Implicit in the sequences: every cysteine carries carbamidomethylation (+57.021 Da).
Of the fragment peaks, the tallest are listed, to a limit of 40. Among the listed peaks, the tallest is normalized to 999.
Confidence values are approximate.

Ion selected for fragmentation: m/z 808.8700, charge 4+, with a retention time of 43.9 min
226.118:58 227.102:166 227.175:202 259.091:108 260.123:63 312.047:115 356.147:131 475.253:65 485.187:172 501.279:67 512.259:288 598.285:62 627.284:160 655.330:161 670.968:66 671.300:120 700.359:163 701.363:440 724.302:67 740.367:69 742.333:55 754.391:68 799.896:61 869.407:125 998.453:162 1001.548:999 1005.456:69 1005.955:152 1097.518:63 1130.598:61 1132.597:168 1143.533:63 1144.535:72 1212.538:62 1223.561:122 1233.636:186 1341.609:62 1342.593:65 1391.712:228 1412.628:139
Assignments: 356.147 [PEE internal], 485.187 [PEEE internal], 512.259 [y4], 627.284 [y5], 671.300 [y11^2+], 724.302 [b7], 740.367 [y6], 869.407 [y7], 998.453 [y8], 1005.456 [y17^2+], 1005.955 [y17^2+ 13C], 1097.518 [y9], 1212.538 [y10], 1223.561 [b11], 1341.609 [y11], 1412.628 [y12]
Match: (carb)-EAGHGTQKEEIPEEELAEDVEEIDHAER [90%]
PTMs: carbamylation on the N-terminus; Monoisotopic mass: 3231.4440 Da; From protein: Plasma membrane calcium-transporting ATPase 1 (ATP2B1, P20020); Residues: 1071-1098; Order taken from the database: E1-Q7, K8-I11, P12-L16, H25-R28
Further peaks fit a co-eluting peptide: LLSATMPTDVLEVTK [z=2] - 227.175 [b2], 1001.548 [y9], 1132.597 [y10], 1233.636 [y11], 1391.712 [y13]

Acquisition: Organism(s): Homo sapiens. Conditions of this sample: material: lung tissue; clinical group: lung squamous cell carcinoma tumor; method: label-free LC-MS/MS, Q Exactive, basic reversed-phase fractionation; fraction: bRPLC fraction 05. Cleaved with trypsin. Fragmentation was carried out by HCD.